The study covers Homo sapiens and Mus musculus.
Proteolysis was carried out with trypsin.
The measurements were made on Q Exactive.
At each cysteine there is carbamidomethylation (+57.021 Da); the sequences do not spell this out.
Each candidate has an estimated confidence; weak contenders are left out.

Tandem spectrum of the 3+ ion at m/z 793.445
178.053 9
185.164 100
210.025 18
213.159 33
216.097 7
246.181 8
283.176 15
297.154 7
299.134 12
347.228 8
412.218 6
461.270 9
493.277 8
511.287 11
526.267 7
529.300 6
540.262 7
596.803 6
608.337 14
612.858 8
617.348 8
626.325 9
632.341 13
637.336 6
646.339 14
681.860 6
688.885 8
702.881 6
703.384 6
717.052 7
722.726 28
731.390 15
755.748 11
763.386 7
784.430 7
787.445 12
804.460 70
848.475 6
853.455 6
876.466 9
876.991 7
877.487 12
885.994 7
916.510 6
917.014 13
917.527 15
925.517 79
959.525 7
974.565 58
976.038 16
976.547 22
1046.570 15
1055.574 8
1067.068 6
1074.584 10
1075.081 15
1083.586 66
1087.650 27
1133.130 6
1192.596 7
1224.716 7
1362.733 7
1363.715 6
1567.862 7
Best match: LVGGTTPGKGGQTHLGLPVFNTVK, probability 99%
Modified residues: none
Elemental formula: C107H176N30O31
Monoisotopic mass: 2377.3118 Da
Explained intensity: 79%
Bonds covered: 17 of 23
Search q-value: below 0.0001
Source protein: Succinate--CoA ligase [ADP/GDP-forming] subunit alpha, mitochondrial (SUCLG1, P53597)
Protein's organism: Homo sapiens
Observed mass: 2377.313 Da
Fragment annotation: 185.164 = a2; 213.159 = b2; 216.097 = internal-NT; 246.181 = y2; 283.176 = internal-PGK; 347.228 = y3; 461.270 = y4; 511.287 = b6-H2O; 529.300 = b6; 608.337 = y5; 612.858 = y11(2+); 637.336 = b14-H2O(2+); 646.339 = b14(2+); 702.881 = b15(2+); 703.384 = b15(2+) 13C; 722.726 = y22(3+); 731.390 = b16(2+); 755.748 = y23(3+); 784.430 = y15(2+); 787.445 = precursor-H2O(3+); 804.460 = y7; 848.475 = y16(2+); 876.991 = y17(2+); 877.487 = b19-NH3(2+); 885.994 = b19(2+); 916.510 = y18-H2O(2+); 925.517 = b11; 959.525 = b20(2+); 974.565 = y9; 976.038 = y19(2+); 976.547 = y19(2+) 13C; 1046.570 = y21-NH3(2+); 1067.068 = b22(2+); 1074.584 = y22-H2O(2+); 1075.081 = y22-NH3(2+); 1083.586 = y22(2+); 1087.650 = y10; 1133.130 = y23(2+); 1224.716 = y11; 1567.862 = y15